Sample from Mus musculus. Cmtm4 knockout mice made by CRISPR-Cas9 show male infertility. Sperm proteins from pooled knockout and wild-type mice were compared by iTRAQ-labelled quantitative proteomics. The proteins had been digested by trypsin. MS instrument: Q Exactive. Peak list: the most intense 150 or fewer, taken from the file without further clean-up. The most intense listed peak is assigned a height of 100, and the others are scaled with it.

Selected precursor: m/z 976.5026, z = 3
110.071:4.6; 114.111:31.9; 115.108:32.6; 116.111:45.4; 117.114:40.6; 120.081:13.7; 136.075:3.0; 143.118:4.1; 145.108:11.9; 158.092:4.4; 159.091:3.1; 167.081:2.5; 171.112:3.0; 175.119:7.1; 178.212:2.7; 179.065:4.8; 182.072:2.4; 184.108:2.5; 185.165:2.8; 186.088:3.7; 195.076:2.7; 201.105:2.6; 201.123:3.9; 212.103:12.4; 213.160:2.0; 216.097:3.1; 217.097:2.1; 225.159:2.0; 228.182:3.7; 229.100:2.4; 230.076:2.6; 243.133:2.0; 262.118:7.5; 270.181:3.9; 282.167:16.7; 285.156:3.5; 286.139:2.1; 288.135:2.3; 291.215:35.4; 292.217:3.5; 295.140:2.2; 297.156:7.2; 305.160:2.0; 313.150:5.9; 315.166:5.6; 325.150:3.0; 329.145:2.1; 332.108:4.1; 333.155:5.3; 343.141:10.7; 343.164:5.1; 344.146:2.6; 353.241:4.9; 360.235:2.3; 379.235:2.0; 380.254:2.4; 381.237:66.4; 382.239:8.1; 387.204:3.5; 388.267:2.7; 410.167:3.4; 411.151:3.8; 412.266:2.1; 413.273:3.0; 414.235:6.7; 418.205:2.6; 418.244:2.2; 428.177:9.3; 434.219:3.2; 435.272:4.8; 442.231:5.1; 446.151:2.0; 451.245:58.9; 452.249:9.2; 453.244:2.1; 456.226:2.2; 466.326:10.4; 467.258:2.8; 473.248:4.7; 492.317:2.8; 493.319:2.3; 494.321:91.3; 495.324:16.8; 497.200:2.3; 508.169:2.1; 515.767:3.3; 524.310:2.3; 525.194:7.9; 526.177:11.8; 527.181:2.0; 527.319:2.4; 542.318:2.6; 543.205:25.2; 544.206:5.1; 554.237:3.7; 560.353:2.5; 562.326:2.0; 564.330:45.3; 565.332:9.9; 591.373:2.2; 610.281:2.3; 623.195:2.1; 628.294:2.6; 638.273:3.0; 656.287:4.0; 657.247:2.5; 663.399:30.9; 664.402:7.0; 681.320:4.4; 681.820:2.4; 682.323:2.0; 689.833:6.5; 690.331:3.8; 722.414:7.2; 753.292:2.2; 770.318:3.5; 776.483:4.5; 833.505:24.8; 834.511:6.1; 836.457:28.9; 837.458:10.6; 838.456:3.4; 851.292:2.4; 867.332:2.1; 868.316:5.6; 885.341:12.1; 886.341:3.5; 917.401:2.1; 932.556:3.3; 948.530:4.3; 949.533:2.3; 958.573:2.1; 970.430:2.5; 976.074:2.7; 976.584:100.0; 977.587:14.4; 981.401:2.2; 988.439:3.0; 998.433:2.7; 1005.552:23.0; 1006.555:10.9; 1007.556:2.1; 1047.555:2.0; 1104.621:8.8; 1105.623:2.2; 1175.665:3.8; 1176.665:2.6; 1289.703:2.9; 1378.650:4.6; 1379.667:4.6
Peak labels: {"291.215": "y1", "451.245": "y2", "564.330": "y3", "663.399": "y4", "776.483": "y5", "833.505": "y6", "948.530": "y7", "1005.552": "y8", "1104.621": "y9", "1175.665": "y10", "1289.703": "y11", "282.167": "b1", "381.237": "b2", "494.321": "b3", "591.373": "b4", "722.414": "b5", "836.457": "b6", "467.258": "b7++", "1047.555": "b8", "1378.650": "b11", "689.833": "b11++", "434.219": "y2-NH3", "515.767": "b8-NH3++", "681.320": "b11-NH3++", "353.241": "a2", "466.326": "a3", "143.118": "int AV-CO", "158.092": "int NA-CO", "171.112": "int AV", "184.108": "int NP-CO", "185.165": "int VI-CO", "186.088": "int NA", "201.105": "int PM-CO", "212.103": "int NP", "213.160": "int VI", "216.097": "int NT", "229.100": "int PM", "230.076": "int GDG", "262.118": "int FN", "270.181": "int GIV", "285.156": "int NAV", "286.139": "int DGI", "295.140": "int PNT-H2O", "313.150": "int PNT", "329.145": "int VGDG", "332.108": "int TDD", "333.155": "int FNA", "343.141": "int PMN", "343.164": "int AVGD", "344.146": "int DDL", "428.177": "int PNTD", "446.151": "int NTDD", "456.226": "int IPMN", "543.205": "int PNTDD", "554.237": "int PMNPN", "656.287": "int PNTDDL", "110.071": "Imm-H", "120.081": "Imm-F", "145.108": "cleaved tag", "114.111": "tag reporter", "115.108": "tag reporter", "116.111": "tag reporter", "117.114": "tag reporter", "292.217": "y1 isotope", "382.239": "b2 isotope", "452.249": "y2 isotope", "495.324": "b3 isotope", "544.206": "int PNTDD isotope", "565.332": "y3 isotope", "664.402": "y4 isotope", "681.820": "b11-NH3++ isotope", "682.323": "b11-NH3++ 2nd isotope", "690.331": "b11++ isotope", "834.511": "y6 isotope", "837.458": "b6 isotope", "838.456": "b6 2nd isotope", "949.533": "y7 isotope", "1006.555": "y8 isotope", "1007.556": "y8 2nd isotope", "1105.623": "y9 isotope", "1176.665": "y10 isotope"}
ID: [+144.1021]-HVIPMNPNTDDLFNAVGDGIVLC[+57.0215]K[+144.1021] [99%]
Mods: an iTRAQ 4-plex tag on the N-terminus, carbamidomethylation on C23 and an iTRAQ 4-plex tag on K24; Calculated mass: 2926.4925 Da; Explained intensity: 73%; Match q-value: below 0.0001